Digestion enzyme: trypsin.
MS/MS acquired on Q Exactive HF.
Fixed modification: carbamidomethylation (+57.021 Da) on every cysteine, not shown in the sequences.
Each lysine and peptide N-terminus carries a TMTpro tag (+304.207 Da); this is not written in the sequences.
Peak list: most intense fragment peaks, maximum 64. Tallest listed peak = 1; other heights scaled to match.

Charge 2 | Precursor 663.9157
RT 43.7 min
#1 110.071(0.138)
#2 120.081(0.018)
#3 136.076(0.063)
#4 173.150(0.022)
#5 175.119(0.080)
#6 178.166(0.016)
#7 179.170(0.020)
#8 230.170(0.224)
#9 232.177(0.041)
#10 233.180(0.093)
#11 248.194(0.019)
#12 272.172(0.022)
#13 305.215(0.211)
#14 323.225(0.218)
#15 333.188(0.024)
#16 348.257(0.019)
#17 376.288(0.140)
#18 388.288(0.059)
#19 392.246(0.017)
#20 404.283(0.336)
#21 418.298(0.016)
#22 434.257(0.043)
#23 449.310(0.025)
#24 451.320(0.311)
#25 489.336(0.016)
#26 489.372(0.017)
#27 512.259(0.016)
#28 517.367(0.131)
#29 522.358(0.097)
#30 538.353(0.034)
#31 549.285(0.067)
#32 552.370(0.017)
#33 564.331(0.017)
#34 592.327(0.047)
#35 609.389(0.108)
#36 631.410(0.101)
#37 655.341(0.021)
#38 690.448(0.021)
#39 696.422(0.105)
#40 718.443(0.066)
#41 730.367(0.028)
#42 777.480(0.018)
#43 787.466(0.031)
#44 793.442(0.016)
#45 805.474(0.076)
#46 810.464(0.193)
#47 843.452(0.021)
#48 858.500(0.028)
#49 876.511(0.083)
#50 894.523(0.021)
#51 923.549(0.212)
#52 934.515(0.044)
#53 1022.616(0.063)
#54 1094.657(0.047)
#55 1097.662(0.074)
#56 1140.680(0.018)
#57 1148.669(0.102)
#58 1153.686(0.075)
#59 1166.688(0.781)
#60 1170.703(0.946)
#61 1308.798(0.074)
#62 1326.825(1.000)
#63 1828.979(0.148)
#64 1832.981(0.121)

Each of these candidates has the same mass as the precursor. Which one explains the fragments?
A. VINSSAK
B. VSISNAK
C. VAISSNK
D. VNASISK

It is A, VINSSAK.

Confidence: high, 99%
Fragment annotation:
451.32	y1
522.36	y2
609.39	y3
696.42	y4
810.46	y5
923.55	y6
404.28	b1
517.37	b2
631.41	b3
718.44	b4
805.47	b5
876.51	b6
793.44	y5-NH3
787.47	b5-H2O
858.50	b6-H2O
376.29	a1
489.37	a2
690.45	a4
777.48	a5
1326.83	p
305.22	cleaved tag